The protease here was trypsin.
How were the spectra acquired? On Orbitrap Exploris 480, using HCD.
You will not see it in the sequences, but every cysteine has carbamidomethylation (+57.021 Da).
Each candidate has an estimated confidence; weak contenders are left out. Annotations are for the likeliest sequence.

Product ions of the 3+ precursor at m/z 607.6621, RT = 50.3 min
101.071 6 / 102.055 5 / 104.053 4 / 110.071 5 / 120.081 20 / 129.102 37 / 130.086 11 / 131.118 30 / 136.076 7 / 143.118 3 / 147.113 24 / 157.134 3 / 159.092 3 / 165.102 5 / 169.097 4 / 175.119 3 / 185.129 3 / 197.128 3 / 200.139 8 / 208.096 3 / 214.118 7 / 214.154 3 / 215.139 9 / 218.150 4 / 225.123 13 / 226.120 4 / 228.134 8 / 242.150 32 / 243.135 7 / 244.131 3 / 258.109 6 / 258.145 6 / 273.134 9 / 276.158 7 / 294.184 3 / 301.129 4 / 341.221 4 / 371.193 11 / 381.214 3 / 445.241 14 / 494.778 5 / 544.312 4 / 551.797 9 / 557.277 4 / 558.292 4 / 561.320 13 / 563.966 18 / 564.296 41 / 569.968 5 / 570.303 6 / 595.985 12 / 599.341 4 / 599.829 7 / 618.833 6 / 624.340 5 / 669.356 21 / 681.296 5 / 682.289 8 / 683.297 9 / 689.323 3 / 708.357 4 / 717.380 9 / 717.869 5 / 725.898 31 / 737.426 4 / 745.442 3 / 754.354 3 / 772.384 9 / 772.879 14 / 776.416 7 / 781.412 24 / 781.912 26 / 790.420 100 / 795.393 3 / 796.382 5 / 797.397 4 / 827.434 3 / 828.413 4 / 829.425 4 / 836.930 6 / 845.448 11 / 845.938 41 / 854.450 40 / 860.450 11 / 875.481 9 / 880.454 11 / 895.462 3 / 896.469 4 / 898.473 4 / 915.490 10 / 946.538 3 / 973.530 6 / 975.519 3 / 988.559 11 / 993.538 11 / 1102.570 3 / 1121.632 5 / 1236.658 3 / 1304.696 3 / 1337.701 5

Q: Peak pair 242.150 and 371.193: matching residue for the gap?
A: They sit 129.043 apart, and that matches glutamate (E) (residue mass 129.043).

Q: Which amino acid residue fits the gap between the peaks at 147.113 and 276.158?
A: The gap is 129.045, which matches glutamate (E), residue mass 129.043.

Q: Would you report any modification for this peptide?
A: No, there is none to report.

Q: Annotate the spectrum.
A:
147.113 y1
276.158 y2
880.454 y7
993.538 y8
1121.632 y9
561.320 y9(2+)
1236.658 y10
618.833 y10(2+)
1337.701 y11
669.356 y11(2+)
725.898 y12(2+)
790.420 y13(2+)
854.450 y14(2+)
569.968 y14(3+)
242.150 b2
371.193 b3
129.102 y1-H2O
130.086 y1-NH3
258.145 y2-H2O
975.519 y8-H2O
781.412 y13-H2O(2+)
781.912 y13-NH3(2+)
845.448 y14-H2O(2+)
845.938 y14-NH3(2+)
225.123 b2-NH3
829.425 b14-NH3(2+)
214.154 a2
197.128 int(LT-H2O)
215.139 int(LT)
243.135 int(EL)
244.131 int(DK)
258.109 int(QE)
101.071 imm Q
102.055 imm E
136.076 imm Y
570.303 y14(3+) iso1

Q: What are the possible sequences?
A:
1. IQELTDKIYREGVEK - 0.99